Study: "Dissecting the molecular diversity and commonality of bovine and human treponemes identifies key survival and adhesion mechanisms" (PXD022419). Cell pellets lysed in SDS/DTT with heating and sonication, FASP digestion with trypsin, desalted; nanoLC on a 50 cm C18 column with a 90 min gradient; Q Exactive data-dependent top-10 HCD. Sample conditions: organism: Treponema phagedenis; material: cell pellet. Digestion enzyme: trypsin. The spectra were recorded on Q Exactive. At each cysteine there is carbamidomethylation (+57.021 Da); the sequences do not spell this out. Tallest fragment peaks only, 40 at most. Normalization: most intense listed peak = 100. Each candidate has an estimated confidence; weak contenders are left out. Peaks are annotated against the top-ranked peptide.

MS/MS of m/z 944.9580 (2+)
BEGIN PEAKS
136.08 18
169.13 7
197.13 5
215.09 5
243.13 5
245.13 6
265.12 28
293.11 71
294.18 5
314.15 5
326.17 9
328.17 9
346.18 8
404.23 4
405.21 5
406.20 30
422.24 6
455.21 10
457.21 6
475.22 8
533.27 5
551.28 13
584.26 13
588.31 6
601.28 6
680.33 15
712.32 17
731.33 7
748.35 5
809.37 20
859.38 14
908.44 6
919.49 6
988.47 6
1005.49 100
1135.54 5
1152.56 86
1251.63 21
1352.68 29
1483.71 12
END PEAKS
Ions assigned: 136.08 = immonium Y, 169.13 = internal PV-CO, 197.13 = internal PV, 243.13 = internal EL, 245.13 = internal LM, 265.12 = a2, 293.11 = b2, 294.18 = y2, 326.17 = internal PVE, 328.17 = internal LMT-H2O, 346.18 = internal LMT, 404.23 = y3-H2O, 405.21 = y3-NH3, 406.20 = b3, 422.24 = y3, 455.21 = internal PVEE, 475.22 = internal ELMT, 533.27 = y4-H2O, 551.28 = y4, 584.26 = internal PVEEE, 680.33 = y5, 712.32 = internal PVEEEQ, 809.37 = y6, 908.44 = y7, 988.47 = y8-NH3, 1005.49 = y8, 1135.54 = y9-NH3, 1152.56 = y9, 1251.63 = y10, 1352.68 = y11, 1483.71 = y12
Possible peptides:
  YELMTVFPVEEEQFK	99%
Monoisotopic mass: 1887.8965 Da; Explained intensity: 91%; Backbone bonds with an ion: 12 of 14; Protein match: Small ribosomal subunit protein bS6 (rpsF, A0A0B7GR23); Neutral mass: 1887.901 Da; Order not shown by the fragments: Y1-E2, F14-K15